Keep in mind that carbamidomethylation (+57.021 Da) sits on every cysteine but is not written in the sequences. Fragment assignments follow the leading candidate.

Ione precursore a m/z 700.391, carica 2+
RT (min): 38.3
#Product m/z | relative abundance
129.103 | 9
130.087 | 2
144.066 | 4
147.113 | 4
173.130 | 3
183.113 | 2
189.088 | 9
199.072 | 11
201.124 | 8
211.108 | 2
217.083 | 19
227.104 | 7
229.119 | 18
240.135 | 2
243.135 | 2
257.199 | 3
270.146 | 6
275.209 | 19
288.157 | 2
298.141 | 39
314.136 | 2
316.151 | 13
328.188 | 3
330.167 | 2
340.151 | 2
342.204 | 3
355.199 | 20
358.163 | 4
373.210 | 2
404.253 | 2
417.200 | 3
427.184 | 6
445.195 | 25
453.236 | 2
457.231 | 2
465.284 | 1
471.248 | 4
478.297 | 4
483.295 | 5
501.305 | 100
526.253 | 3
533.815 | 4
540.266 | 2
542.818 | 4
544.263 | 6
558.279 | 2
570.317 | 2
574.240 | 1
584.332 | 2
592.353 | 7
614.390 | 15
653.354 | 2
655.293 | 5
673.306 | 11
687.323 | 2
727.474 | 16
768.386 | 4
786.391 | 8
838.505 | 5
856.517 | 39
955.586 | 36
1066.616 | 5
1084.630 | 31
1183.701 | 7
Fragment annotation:
501.305: y4
298.141: b3-H2O
856.517: y7
955.586: y8
1084.630: y9
445.195: b4
355.199: internal PEK
217.083: b2
275.209: y2
229.119: internal VQ[Deamidated]
727.474: y6
614.390: y5
316.151: b3
199.072: b2-H2O
673.306: b6
189.088: a2
129.103: y1-H2O
786.391: b7
201.124: internal TV
592.353: y10²⁺
227.104: internal PE
1183.701: y10
427.184: b4-H2O
544.263: b5
1066.616: y9-H2O
483.295: y4-H2O
655.293: b6-H2O
838.505: y7-H2O
768.386: b7-H2O
471.248: internal Q[Deamidated]VEL
147.113: y1
478.297: y8²⁺
542.818: y9²⁺
358.163: internal Q[Deamidated]VE
533.815: y9-H2O²⁺
342.204: internal VEL
526.253: b5-H2O
417.200: a4
328.188: internal VQ[Deamidated]V
173.130: internal TV-CO
257.199: y2-H2O
404.253: y3
288.157: a3
183.113: internal TV-H2O
330.167: internal TVQ[Deamidated]
340.151: internal Q[Deamidated]VE-H2O
457.231: internal VQ[Deamidated]VE
243.135: internal EL
130.087: y1-NH3
Suggested sequence: DTVQ[Deamidated]VELIPEKK
Confidence in the match: high, 99%
Other candidates: n/a
Chemical formula: C62H106N14O22
Theoretical neutral mass: 1398.7606 Da
Species: Homo sapiens
Residues the ladder does not order: D1-T2

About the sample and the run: Sample from Homo sapiens. Protein cleavage by trypsin. Fragment ions were generated by HCD.